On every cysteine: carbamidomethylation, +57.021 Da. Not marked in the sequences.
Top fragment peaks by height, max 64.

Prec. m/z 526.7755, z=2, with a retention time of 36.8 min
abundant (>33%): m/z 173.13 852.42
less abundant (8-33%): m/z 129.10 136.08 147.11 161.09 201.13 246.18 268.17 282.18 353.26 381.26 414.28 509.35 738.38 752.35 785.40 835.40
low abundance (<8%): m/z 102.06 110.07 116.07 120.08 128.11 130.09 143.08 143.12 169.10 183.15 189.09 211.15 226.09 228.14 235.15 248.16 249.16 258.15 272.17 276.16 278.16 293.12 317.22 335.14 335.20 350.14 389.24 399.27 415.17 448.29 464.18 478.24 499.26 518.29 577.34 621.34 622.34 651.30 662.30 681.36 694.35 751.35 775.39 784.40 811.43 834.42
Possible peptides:
* SINGYELEK (confident, 99%)
Intensity explained: 51% | Cleavages seen: 7 of 8 | Protein's organism: Carnobacterium maltaromaticum | Order taken from the database: S1-I2
Fragment annotation:
immonium E 102.06
y1-H2O 129.10
y1-NH3 130.09
immonium Y 136.08
y1 147.11
a2 173.13
b2 201.13
internal IN 228.14
y2-H2O 258.15
y2 276.16
internal YE 293.12
internal NGY 335.14
internal GYE 350.14
y3 389.24
internal NGYE 464.18
y4 518.29
y5 681.36
y6 738.38
y7-NH3 835.40
y7 852.42

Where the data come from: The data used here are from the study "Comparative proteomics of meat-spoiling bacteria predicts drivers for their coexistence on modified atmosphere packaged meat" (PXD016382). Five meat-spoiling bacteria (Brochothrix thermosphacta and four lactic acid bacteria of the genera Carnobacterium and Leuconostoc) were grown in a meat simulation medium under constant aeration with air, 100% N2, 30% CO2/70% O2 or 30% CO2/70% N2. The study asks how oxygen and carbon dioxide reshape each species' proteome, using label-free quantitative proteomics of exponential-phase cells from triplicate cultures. Experimental condition: material: bacterial cells; medium: meat simulation medium; time: exponential growth phase. Digest: trypsin. The fragmentation method was HCD, and the measurements were made on Q Exactive HF-X.